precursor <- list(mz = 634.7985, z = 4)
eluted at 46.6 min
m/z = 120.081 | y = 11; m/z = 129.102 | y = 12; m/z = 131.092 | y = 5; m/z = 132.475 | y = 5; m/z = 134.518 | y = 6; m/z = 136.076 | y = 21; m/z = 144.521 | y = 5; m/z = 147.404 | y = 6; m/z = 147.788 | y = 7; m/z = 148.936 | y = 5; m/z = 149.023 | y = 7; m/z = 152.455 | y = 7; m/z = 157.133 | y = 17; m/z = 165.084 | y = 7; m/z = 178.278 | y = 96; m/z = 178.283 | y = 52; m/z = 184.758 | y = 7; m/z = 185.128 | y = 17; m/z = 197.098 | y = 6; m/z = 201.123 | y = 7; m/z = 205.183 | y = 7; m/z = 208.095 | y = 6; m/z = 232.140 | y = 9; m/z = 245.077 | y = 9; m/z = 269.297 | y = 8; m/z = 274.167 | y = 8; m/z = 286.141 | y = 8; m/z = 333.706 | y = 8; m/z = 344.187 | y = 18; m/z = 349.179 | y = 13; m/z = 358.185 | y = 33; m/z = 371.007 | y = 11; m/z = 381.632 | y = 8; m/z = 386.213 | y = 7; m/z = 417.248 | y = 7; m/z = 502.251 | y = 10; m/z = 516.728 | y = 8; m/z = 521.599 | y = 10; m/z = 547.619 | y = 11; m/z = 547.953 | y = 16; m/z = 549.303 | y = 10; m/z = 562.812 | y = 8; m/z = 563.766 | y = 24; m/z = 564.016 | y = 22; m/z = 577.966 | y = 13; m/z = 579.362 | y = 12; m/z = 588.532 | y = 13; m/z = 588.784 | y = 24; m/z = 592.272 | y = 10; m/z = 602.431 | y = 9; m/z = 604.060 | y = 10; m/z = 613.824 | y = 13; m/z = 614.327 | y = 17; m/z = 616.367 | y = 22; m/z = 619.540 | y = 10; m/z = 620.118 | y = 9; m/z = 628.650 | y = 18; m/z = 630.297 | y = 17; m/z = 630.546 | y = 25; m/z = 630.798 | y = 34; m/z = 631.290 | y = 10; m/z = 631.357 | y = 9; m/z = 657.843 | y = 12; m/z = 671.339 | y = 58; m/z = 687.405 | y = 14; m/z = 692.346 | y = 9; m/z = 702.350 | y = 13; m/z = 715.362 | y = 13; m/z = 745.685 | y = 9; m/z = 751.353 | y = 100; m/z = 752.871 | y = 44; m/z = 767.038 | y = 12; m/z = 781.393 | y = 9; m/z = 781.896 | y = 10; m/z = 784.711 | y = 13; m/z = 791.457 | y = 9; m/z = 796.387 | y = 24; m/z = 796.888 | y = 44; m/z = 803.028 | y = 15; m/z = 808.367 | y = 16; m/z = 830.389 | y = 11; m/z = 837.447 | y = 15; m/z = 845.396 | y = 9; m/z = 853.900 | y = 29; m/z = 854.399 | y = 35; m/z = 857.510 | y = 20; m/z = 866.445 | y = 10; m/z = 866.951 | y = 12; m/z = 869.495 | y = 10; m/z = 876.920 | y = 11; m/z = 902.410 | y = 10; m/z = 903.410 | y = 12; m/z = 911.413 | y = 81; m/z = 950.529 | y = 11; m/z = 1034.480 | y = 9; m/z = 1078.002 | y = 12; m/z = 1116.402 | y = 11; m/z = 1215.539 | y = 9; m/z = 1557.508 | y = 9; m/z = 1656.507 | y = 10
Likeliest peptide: IKENTEDDSYDEFLEEYRLK
Reliability: 99%
Modifications: none; Chemical formula: C111H166N26O42; Theoretical neutral mass: 2535.1653 Da; Mass error: -0.2 ppm; Explained intensity: 39%; Bonds covered: 11 of 19; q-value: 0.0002; Protein: Chaperone protein HtpG (htpG, P46208); Residues: 173-192; Species: Bacillus subtilis; Precursor neutral mass: 2535.165 Da; Residues whose order the peaks leave open: K2-E6, Y17-K20
Ions assigned:
y14 2+ 911.413
y10 2+ 671.339
y11 2+ 752.871
y12 2+ iso1 796.888
y13 2+ iso1 854.399
p-NH3 4+ iso1 630.798
b6 2+ 358.185
y13 2+ 853.900
p-NH3 4+ 630.546
y12 2+ 796.387
immonium Y 136.076
p-H2O 4+ 630.297
y9 2+ iso1 614.327
y19 3+ 808.367
y6 837.447
b6 715.362
y9 2+ 613.824
b6-H2O 2+ 349.179
y1-H2O 129.102
y4 579.362
y7 950.529
b7 830.389
immonium F 120.081
y8 2+ 549.303
y11 3+ 502.251
y14-H2O 2+ 902.410
b9 2+ 516.728

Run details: The sample derives from Bacillus subtilis subsp. subtilis str. 168. In-cell crosslinking mass spectrometry with the cleavable crosslinker DSSO was used to map protein-protein interactions in Bacillus subtilis. For this dataset the soluble proteome of crosslinked cells was separated by protein size exclusion chromatography into pools, each digested, with crosslinked peptides enriched and fractionated by cation exchange and peptide size exclusion chromatography before LC-MS; results were used to validate AlphaFold-Multimer models. The sample: strain: 168; material: cells, soluble proteome; treatment: in-cell crosslinking with DSSO; extract: crosslinked peptides enriched by cation exchange and size exclusion chromatography. Proteins were subjected to digestion with trypsin. Data were collected on Orbitrap Fusion Lumos.